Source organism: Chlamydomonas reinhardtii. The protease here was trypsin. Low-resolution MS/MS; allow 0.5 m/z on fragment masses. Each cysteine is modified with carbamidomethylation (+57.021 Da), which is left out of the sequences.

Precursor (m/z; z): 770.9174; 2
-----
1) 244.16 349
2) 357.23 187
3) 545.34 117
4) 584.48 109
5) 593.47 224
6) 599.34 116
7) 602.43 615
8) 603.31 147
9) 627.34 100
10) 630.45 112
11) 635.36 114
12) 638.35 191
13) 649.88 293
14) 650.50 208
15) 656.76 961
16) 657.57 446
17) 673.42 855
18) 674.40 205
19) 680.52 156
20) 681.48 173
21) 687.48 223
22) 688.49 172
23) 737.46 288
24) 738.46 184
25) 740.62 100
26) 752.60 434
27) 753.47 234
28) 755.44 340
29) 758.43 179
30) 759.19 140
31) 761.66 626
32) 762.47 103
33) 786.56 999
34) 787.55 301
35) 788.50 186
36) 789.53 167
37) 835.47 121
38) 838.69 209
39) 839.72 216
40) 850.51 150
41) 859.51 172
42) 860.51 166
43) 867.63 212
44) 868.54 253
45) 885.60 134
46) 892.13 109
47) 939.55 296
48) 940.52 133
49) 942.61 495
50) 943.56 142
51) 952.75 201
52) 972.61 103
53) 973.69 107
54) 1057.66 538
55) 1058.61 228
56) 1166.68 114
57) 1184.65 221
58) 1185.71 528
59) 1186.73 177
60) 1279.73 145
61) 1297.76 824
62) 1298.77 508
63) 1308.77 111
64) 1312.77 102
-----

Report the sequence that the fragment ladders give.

With a charge of 2+, the precursor at m/z 770.9174 amounts to 1539.820 Da as a neutral molecule.

y ions read from the C-terminal end; the starting point is water plus a proton (19.018):
y2 244.16: +225.14 = a gap that may be K/Q + P (this step gives no order)
y3 357.23: +113.07 = L/I
y5 545.34: +188.11 = a gap that may be G + M, or S + T (this step gives no order)
y6 602.43: +57.09 = G
y7 673.42: +70.99 = A
y8 786.56: +113.14 = L/I
y9 885.60: +99.04 = V
y10 942.61: +57.01 = G
y11 1057.66: +115.05 = D
y12 1185.71: +128.05 = K/Q
y13 1298.77: +113.06 = L/I
Remaining mass between the last y ion and MH+: 242.06 = a gap that may be E + L/I, or K/Q + N (this step gives no order)

b series, reading in from the N-terminus, initial value a proton (1.007):
b? 599.34: +598.33 = an open gap
b? 755.44: +156.10 = a gap that may be R, or G + V (this step gives no order)
b? 868.54: +113.10 = L/I
b? 939.55: +71.01 = A
b? 1184.65: +245.10 = a gap that may be M + N (this step gives no order)
b? 1297.76: +113.11 = L/I
Remaining mass between the last b ion and MH+ - H2O: 225.06 = a gap that may be K/Q + P (this step gives no order)

Together the steps give {242.06}L(K/Q)DGVLAG{188.11}L{225.14}, with each open stretch written as its mass. L is written for L/I.

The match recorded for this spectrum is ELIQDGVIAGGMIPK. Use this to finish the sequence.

242.06 = EL (calculated 242.127)
188.11 = GM (calculated 188.062)
225.14 = PK (calculated 225.148)
The peptide's calculated mass is 1539.833 Da.

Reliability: high
Fragment ions: 244.16 (y2), 357.23 (y3), 545.34 (y5), 593.47 (y12²⁺), 599.34 (b5), 602.43 (y6), 603.31 (y6 13C), 638.35 (b6-H2O), 649.88 (y13²⁺), 673.42 (y7), 674.40 (y7 13C), 737.46 (b7-H2O), 755.44 (b7), 761.66 (prec-H2O²⁺), 786.56 (y8), 787.55 (y8 13C), 850.51 (b8-H2O), 868.54 (b8), 885.60 (y9), 939.55 (b9), 940.52 (b9 13C), 942.61 (y10), 943.56 (y10 13C), 1057.66 (y11), 1058.61 (y11 13C), 1166.68 (b12-H2O), 1184.65 (b12), 1185.71 (y12), 1186.73 (y12 13C), 1279.73 (b13-H2O), 1297.76 (b13), 1298.77 (y13)